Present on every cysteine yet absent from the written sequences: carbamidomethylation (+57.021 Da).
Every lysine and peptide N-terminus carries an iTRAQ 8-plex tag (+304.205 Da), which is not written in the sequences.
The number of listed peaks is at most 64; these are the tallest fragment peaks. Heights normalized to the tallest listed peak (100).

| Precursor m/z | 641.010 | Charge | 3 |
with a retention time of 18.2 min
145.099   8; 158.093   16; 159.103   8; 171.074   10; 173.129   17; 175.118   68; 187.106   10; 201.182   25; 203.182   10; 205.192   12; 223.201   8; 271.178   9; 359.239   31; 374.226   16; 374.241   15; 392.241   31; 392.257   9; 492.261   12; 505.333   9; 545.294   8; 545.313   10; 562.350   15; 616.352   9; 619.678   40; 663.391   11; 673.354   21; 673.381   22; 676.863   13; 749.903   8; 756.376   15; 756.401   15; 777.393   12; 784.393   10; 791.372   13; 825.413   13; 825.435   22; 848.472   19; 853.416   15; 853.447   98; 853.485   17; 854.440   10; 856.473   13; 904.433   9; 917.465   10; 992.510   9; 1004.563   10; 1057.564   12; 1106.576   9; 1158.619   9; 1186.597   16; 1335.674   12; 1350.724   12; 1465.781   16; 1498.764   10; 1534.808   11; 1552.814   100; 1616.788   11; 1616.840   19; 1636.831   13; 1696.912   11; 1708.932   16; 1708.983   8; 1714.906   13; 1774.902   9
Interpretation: SIGTANRPM[Oxidation]GAGEALR
Estimated confidence: 99%
Formula: C72[13C]7H137N26[15N]O26S
Calculated mass: 1920.0154 Da
Matched intensity: 41%
Backbone bonds with an ion: 11 of 15
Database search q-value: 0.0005
Protein match: Interleukin enhancer binding factor 3 (ILF3, A0ABI7Y749)
Position in protein: 258-273
Protein's organism: Felis catus
Stretches of unproven order: A5-N6, P8-M9, G12-E13, A14-L15
Assigned peaks: {"853.45": "y9-CH4SO", "175.12": "y1", "619.68": "prec-CH4SO+++", "359.24": "y3", "392.24": "b1", "673.35": "y7", "848.47": "b6", "1465.78": "y15-CH4SO", "158.09": "y1-NH3", "562.35": "b3", "756.40": "y15-H2O++", "663.39": "b4", "1616.79": "b14-NH3", "545.31": "y5", "917.47": "y9", "1004.56": "b7", "271.18": "y2-NH3", "505.33": "b2", "616.35": "y6"}

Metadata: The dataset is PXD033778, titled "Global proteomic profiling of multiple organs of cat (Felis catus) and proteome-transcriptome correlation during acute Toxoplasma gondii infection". Sample: Felis catus. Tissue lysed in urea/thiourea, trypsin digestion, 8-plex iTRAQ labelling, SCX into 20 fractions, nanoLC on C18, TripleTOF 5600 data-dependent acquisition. Experimental condition: time: 7 days post-infection. Enzymatic digestion was performed using trypsin. Instrument | TripleTOF 5600.